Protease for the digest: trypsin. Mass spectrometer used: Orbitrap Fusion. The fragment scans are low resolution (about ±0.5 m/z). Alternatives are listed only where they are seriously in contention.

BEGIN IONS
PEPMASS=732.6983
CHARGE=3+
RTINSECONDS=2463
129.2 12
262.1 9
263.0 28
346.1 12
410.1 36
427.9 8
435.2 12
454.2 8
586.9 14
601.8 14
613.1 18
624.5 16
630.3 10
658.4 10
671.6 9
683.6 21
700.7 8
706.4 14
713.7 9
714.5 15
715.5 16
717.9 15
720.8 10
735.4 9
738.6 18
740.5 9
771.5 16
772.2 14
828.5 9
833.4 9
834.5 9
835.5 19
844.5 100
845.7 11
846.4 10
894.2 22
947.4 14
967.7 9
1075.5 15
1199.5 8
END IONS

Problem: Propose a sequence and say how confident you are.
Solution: {"M(ox)DFVPDESAIKTDEIKVDK": "99%"}

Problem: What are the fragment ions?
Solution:
844.5  y15++
410.1  b3
263.0  b2
894.2  y16++
835.5  y15-H2O++
738.6  y13++
1075.5  y9
947.4  y8
846.4  y7
630.3  y11++
967.7  y17++
262.1  y2

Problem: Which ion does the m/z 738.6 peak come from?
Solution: m/z 738.6 corresponds to y13++, i.e. the last 13 residues (ESAIKTDEIKVDK), charge 2+.

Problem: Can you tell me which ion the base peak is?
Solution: That's y15++ at m/z 844.5, in other words the last 15 residues (PDESAIKTDEIKVDK), charge 2+.